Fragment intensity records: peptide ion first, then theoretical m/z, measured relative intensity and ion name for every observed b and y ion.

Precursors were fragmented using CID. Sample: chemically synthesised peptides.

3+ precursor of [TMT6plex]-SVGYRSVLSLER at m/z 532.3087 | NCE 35
[
175.119 (0.12) y(1)
304.162 (0.01) y(2)
317.202 (0.03) b(1)
396.732 (0.14) b(5) 2+
416.271 (0.04) b(2)
417.246 (0.05) y(3)
440.248 (0.05) b(6) 2+
473.292 (0.11) b(3)
480.285 (0.01) y(8) 2+
489.782 (0.05) b(7) 2+
504.278 (0.15) y(4)
546.324 (0.08) b(8) 2+
589.840 (0.18) b(9) 2+
590.328 (0.14) y(10) 2+
617.362 (0.19) y(5)
636.355 (0.09) b(4)
639.862 (0.05) y(11) 2+
646.382 (0.16) b(10) 2+
710.904 (1.00) b(11) 2+
716.430 (0.07) y(6)
803.462 (0.15) y(7)
1178.673 (0.01) b(9)
]

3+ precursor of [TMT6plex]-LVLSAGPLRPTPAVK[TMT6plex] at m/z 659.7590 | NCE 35
[
322.221 (0.12) y(4) 2+
343.254 (0.56) b(1)
376.276 (0.35) y(1)
442.323 (0.53) b(2)
475.344 (0.15) y(2)
499.321 (0.03) y(7) 2+
546.381 (0.09) y(3)
555.407 (0.65) b(3)
604.390 (0.12) y(9) 2+
642.439 (0.26) b(4)
643.434 (0.71) y(4)
668.419 (0.29) y(11) 2+
713.476 (0.26) b(5)
744.482 (0.06) y(5)
751.966 (0.15) b(13) 2+
768.477 (0.71) y(13) 2+
770.497 (0.44) b(6)
801.501 (0.15) b(14) 2+
818.011 (0.94) y(14) 2+
841.534 (1.00) y(6)
980.634 (0.15) b(8)
997.636 (0.06) y(7)
]

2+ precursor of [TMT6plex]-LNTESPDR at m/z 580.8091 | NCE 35
[
175.119 (0.16) y(1)
290.146 (0.02) y(2)
343.254 (0.10) b(1)
352.664 (0.02) y(6) 2+
387.199 (0.04) y(3)
457.297 (0.11) b(2)
474.231 (0.66) y(4)
558.345 (1.00) b(3)
603.273 (0.03) y(5)
687.387 (0.70) b(4)
704.321 (0.05) y(6)
774.419 (0.34) b(5)
818.364 (0.17) y(7)
871.472 (0.01) b(6)
986.499 (0.74) b(7)
]

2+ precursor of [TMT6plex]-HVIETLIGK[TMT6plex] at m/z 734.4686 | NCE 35
[
367.229 (0.55) b(1)
376.276 (0.25) y(1)
405.240 (0.01) b(5) 2+
433.297 (0.69) y(2)
445.281 (0.02) y(6) 2+
466.298 (0.62) b(2)
501.823 (0.03) y(7) 2+
546.381 (0.55) y(3)
551.358 (0.03) y(8) 2+
579.382 (0.37) b(3)
659.465 (0.26) y(4)
708.424 (0.49) b(4)
760.513 (0.53) y(5)
809.472 (0.18) b(5)
889.556 (0.54) y(6)
922.556 (0.42) b(6)
1002.640 (1.00) y(7)
1035.640 (0.47) b(7)
1092.661 (0.14) b(8)
1101.708 (0.63) y(8)
]

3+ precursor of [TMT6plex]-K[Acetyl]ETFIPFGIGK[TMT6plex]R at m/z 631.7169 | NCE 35
[
266.692 (0.01) y(2) 2+
315.687 (0.03) b(3) 2+
351.745 (0.05) y(4) 2+
380.256 (0.12) y(5) 2+
389.221 (0.01) b(4) 2+
400.276 (0.29) b(1)
453.790 (0.06) y(6) 2+
494.289 (0.28) b(6) 2+
502.316 (1.00) y(7) 2+
529.318 (0.44) b(2)
558.858 (0.20) y(8) 2+
567.823 (0.01) b(7) 2+
589.398 (0.12) y(3)
682.916 (0.52) y(10) 2+
747.438 (0.74) y(11) 2+
759.504 (0.19) y(5)
777.434 (0.62) b(4)
860.016 (0.42) b(11) 2+
890.518 (0.84) b(5)
906.572 (0.08) y(6)
987.571 (0.08) b(6)
1003.625 (0.63) y(7)
1116.709 (0.06) y(8)
1134.640 (0.03) b(7)
1191.661 (0.04) b(8)
1263.777 (0.04) y(9)
1364.825 (0.03) y(10)
]

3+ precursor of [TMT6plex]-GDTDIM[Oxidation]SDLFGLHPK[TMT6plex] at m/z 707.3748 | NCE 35
[
305.697 (0.09) y(3) 2+
376.276 (0.12) y(1)
390.750 (0.06) y(5) 2+
402.219 (0.06) b(2)
464.284 (0.06) y(6) 2+
473.328 (1.00) y(2)
520.826 (0.18) y(7) 2+
610.387 (0.21) y(3)
618.293 (0.15) b(4)
695.374 (0.03) y(10) 2+
723.471 (0.03) y(4)
731.377 (0.12) b(5)
751.916 (0.09) y(11) 2+
780.493 (0.12) y(5)
824.398 (0.50) b(13) 2+
859.953 (0.03) y(13) 2+
878.413 (0.03) b(6)
927.561 (0.06) y(6)
1080.472 (0.15) b(8)
1193.556 (0.06) b(9)
1397.646 (0.03) b(11)
1510.730 (0.09) b(12)
]

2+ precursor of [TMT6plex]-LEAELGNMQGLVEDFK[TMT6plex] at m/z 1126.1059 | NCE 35
[
343.254 (0.07) b(1)
376.276 (0.13) y(1)
472.297 (0.25) b(2)
523.344 (1.00) y(2)
543.334 (0.21) b(3)
638.371 (0.26) y(3)
672.377 (0.72) b(4)
767.414 (0.38) y(4)
785.461 (0.46) b(5)
842.482 (0.20) b(6)
866.482 (0.29) y(5)
956.525 (0.40) b(7)
979.566 (0.10) y(6)
1036.588 (0.47) y(7)
1087.566 (0.27) b(8)
1164.646 (0.15) y(8)
1215.624 (0.30) b(9)
1272.646 (0.13) b(10)
1295.687 (0.18) y(9)
1385.730 (0.27) b(11)
1409.730 (0.15) y(10)
1466.751 (0.53) y(11)
1484.798 (0.25) b(12)
1579.835 (0.26) y(12)
1613.841 (0.13) b(13)
1708.878 (0.09) y(13)
1728.868 (0.55) b(14)
1779.915 (0.13) y(14)
1875.936 (0.06) b(15)
1908.957 (0.06) y(15)
]

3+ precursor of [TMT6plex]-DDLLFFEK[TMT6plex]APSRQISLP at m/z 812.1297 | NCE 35
[
345.197 (0.17) b(1)
460.224 (0.45) b(2)
573.308 (0.10) b(3)
663.409 (0.45) y(10) 2+
686.392 (0.24) b(4)
713.430 (0.07) y(6)
727.930 (0.10) y(11) 2+
733.918 (0.41) b(8) 2+
769.437 (1.00) b(9) 2+
800.462 (0.03) y(7)
801.464 (0.07) y(12) 2+
817.963 (0.07) b(10) 2+
833.461 (0.17) b(5)
861.479 (0.07) b(11) 2+
874.998 (0.17) y(13) 2+
897.515 (0.41) y(8)
931.541 (0.21) y(14) 2+
939.530 (0.14) b(12) 2+
968.552 (0.21) y(9)
980.529 (0.14) b(6)
988.083 (0.76) y(15) 2+
1003.559 (0.10) b(13) 2+
1045.596 (0.38) y(16) 2+
1060.101 (0.21) b(14) 2+
1103.617 (0.38) b(15) 2+
1109.572 (0.28) b(7)
1160.159 (0.38) b(16) 2+
]

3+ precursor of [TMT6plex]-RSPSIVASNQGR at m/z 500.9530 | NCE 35
[
175.119 (0.15) y(1)
193.639 (0.12) b(1) 2+
232.140 (0.04) y(2)
237.155 (0.15) b(2) 2+
281.141 (0.01) y(5) 2+
316.659 (0.03) y(6) 2+
329.198 (0.40) b(4) 2+
360.199 (0.08) y(3)
366.193 (0.05) y(7) 2+
385.740 (0.38) b(5) 2+
386.271 (0.14) b(1)
422.735 (0.11) y(8) 2+
435.274 (0.86) b(6) 2+
466.251 (0.05) y(9) 2+
470.793 (0.82) b(7) 2+
473.303 (0.10) b(2)
474.242 (0.32) y(4)
514.309 (0.18) b(8) 2+
558.294 (0.05) y(11) 2+
561.274 (0.70) y(5)
570.356 (0.01) b(3)
571.330 (0.42) b(9) 2+
632.311 (1.00) y(6)
635.359 (0.36) b(10) 2+
657.388 (0.05) b(4)
663.870 (0.52) b(11) 2+
731.379 (0.44) y(7)
770.472 (0.16) b(5)
844.464 (0.12) y(8)
869.541 (0.05) b(6)
1028.548 (0.10) y(10)
]

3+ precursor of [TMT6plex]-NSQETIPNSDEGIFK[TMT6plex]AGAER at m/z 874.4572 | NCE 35
[
344.213 (0.07) b(1)
375.199 (0.01) y(3)
431.245 (0.07) b(2)
432.220 (0.06) y(4)
503.257 (0.10) y(5)
504.295 (0.07) y(7) 2+
559.304 (0.10) b(3)
560.837 (0.04) y(8) 2+
589.348 (0.45) y(9) 2+
653.869 (1.00) y(10) 2+
688.346 (0.28) b(4)
711.383 (0.07) y(11) 2+
754.899 (0.09) y(12) 2+
789.394 (0.48) b(5)
811.920 (0.05) y(13) 2+
860.515 (0.68) y(6)
902.478 (0.69) b(6)
916.989 (0.09) y(15) 2+
967.513 (0.24) y(16) 2+
999.531 (0.02) b(7)
1007.584 (0.16) y(7)
1032.034 (0.09) y(17) 2+
1060.057 (0.11) b(15) 2+
1095.576 (0.07) b(16) 2+
1096.063 (0.09) y(18) 2+
1113.574 (0.04) b(8)
1120.668 (0.02) y(8)
1124.087 (0.03) b(17) 2+
1139.579 (0.17) y(19) 2+
1159.605 (0.05) b(18) 2+
1177.689 (0.10) y(9)
1200.606 (0.03) b(9)
1224.126 (0.33) b(19) 2+
1306.732 (0.08) y(10)
1315.633 (0.29) b(10)
1421.759 (0.03) y(11)
1444.675 (0.07) b(11)
1501.697 (0.02) b(12)
1508.791 (0.02) y(12)
1614.781 (0.02) b(13)
1622.834 (0.02) y(13)
1719.886 (0.19) y(14)
1761.849 (0.01) b(14)
]

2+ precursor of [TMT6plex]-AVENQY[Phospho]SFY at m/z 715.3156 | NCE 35
[
301.207 (0.05) b(1)
329.150 (0.42) y(2)
400.276 (0.09) b(2)
416.182 (0.18) y(3)
529.318 (0.20) b(3)
643.361 (0.28) b(4)
659.211 (0.23) y(4)
771.420 (0.37) b(5)
787.270 (0.08) y(5)
901.313 (0.11) y(6)
1014.450 (0.60) b(6)
1030.355 (0.05) y(7)
1101.482 (1.00) b(7)
1129.424 (0.03) y(8)
1248.550 (0.28) b(8)
]

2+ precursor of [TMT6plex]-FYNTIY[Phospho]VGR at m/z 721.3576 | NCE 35
[
232.140 (0.26) y(2)
287.623 (0.04) y(4) 2+
331.209 (0.25) y(3)
344.165 (0.02) y(5) 2+
377.239 (0.91) b(1)
394.689 (0.01) y(6) 2+
533.242 (0.03) y(8) 2+
540.302 (0.67) b(2)
574.238 (0.70) y(4)
654.345 (0.75) b(3)
687.323 (0.31) y(5)
755.393 (0.60) b(4)
788.370 (0.54) y(6)
868.477 (1.00) b(5)
902.413 (0.60) y(7)
1065.476 (0.85) y(8)
1111.506 (0.47) b(6)
1210.575 (0.32) b(7)
1267.596 (0.58) b(8)
]

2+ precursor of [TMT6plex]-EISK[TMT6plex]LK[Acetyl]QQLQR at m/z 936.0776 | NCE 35
[
303.178 (0.03) y(2)
359.213 (0.18) b(1)
416.262 (0.06) y(3)
472.297 (0.14) b(2)
515.339 (0.02) b(5) 2+
544.320 (0.09) y(4)
559.329 (0.06) b(3)
600.392 (0.07) b(6) 2+
656.917 (0.08) y(8) 2+
664.421 (0.15) b(7) 2+
672.379 (0.25) y(5)
700.433 (0.13) y(9) 2+
728.450 (0.54) b(8) 2+
756.975 (1.00) y(10) 2+
784.992 (0.21) b(9) 2+
842.484 (0.33) y(6)
849.022 (0.66) b(10) 2+
916.587 (0.25) b(4)
955.568 (0.26) y(7)
1029.671 (0.21) b(5)
1199.776 (0.24) b(6)
1312.826 (0.12) y(8)
1327.835 (0.21) b(7)
1399.858 (0.27) y(9)
1455.894 (0.12) b(8)
1512.942 (0.18) y(10)
1568.978 (0.09) b(9)
1697.036 (0.28) b(10)
]

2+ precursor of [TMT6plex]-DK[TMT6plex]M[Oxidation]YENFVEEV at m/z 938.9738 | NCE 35
[
345.197 (0.11) b(1)
376.171 (0.01) y(3)
571.302 (0.05) b(5) 2+
628.323 (0.12) b(6) 2+
702.455 (0.64) b(2)
736.351 (0.01) y(6)
751.392 (0.44) b(8) 2+
815.913 (0.87) b(9) 2+
849.490 (0.08) b(3)
865.394 (0.01) y(7)
880.434 (1.00) b(10) 2+
1012.554 (0.02) b(4)
1141.596 (0.08) b(5)
1255.639 (0.04) b(6)
1402.708 (0.04) b(7)
1501.776 (0.05) b(8)
1532.750 (0.08) y(10)
1630.819 (0.02) b(9)
]